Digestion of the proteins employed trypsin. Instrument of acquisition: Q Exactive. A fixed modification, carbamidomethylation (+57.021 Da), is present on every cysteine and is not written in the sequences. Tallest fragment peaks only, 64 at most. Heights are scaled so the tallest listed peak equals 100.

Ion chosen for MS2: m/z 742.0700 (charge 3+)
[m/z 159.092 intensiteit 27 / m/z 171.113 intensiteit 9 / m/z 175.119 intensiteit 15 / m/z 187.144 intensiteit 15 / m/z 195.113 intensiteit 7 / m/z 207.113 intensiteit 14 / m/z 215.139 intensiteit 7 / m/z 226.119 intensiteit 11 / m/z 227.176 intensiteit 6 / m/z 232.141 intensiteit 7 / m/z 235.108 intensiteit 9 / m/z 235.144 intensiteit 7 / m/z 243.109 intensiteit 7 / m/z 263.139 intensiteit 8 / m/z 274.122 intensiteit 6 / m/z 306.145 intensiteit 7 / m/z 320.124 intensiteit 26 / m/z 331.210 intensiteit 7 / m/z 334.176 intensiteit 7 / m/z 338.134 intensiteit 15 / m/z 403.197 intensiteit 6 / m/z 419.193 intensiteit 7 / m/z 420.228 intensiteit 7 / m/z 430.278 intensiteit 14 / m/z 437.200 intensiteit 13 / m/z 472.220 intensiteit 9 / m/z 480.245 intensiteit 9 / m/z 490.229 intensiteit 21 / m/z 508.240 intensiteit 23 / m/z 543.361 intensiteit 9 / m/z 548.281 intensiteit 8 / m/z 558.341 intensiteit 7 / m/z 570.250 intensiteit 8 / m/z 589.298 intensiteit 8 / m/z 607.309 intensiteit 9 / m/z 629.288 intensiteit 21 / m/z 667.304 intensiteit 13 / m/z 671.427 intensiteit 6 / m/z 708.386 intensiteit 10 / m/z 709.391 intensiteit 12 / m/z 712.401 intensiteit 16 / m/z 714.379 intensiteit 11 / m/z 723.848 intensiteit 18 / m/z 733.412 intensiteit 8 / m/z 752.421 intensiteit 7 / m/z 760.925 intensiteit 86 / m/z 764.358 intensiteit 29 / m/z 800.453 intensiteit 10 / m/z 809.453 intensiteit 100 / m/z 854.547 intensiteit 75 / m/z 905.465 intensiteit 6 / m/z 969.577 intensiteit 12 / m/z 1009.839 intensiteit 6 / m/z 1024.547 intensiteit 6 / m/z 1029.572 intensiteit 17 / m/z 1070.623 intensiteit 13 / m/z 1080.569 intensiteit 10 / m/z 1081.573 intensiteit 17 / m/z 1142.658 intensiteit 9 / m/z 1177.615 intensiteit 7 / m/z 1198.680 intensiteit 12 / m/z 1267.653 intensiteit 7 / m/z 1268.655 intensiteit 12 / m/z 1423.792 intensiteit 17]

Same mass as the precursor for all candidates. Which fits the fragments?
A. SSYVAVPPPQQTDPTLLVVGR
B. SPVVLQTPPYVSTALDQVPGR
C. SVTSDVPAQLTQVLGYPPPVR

A fits best.

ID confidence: confident, 99%
Peak identities: y15^2+ (809.45) | y14^2+ (760.93) | y8 (854.55) | b3-H2O (320.12) | b5 (508.24) | b5-H2O (490.23) | y13 (1423.79) | y13^2+ (712.40) | b3 (338.13) | y1 (175.12) | int TL-CO (187.14) | y4 (430.28) | y10 (1070.62) | int PPQQTD (667.30) | b4 (437.20) | y11 (1198.68) | y9 (969.58) | int PQ (226.12) | y15-H2O^2+ (800.45) | y5 (543.36) | int VA (171.11) | a5 (480.25) | b6 (607.31) | b6-H2O (589.30) | int YV (263.14) | int PPPQQ (548.28) | int PQQTD (570.25) | int YVA (334.18) | int PPPQ (420.23) | y2 (232.14) | b4-H2O (419.19) | int YV-CO (235.14) | int TL (215.14) | int PP (195.11) | y3 (331.21) | int LL (227.18)